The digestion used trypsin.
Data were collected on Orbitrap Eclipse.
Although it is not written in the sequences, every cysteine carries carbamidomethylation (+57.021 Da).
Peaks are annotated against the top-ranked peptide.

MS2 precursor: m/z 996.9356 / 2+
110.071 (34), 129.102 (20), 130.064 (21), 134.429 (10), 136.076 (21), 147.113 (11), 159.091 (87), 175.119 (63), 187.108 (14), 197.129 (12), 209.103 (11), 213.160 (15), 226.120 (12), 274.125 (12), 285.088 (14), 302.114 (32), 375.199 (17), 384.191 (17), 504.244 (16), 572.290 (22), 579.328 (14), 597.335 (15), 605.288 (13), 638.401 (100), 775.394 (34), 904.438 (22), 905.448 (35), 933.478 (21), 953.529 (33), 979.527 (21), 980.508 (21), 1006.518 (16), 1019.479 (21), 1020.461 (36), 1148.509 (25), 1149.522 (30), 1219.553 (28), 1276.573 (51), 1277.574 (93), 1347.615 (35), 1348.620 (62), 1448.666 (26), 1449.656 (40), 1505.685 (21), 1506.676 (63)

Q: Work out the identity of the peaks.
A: {"175.12": "y1", "375.20": "y3", "504.24": "y4", "605.29": "y5", "775.39": "y7", "904.44": "y8", "1019.48": "y9", "1148.51": "y10", "1219.55": "y11", "1276.57": "y12", "1347.62": "y13", "1448.67": "y14", "1505.69": "y15", "302.11": "b2", "159.09": "immonium W", "1149.52": "y10 isotope"}

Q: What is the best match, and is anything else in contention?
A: WDWGTAGAEDEGLTEAER (99%)

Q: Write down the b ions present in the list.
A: b2.

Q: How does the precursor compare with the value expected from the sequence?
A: With a calculated m/z of 996.9321, the error comes to +3.5 ppm.

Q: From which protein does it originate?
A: U2 small nuclear ribonucleoprotein family protein, putative (TGME49_205010, S8F8W2), residues 194 to 211.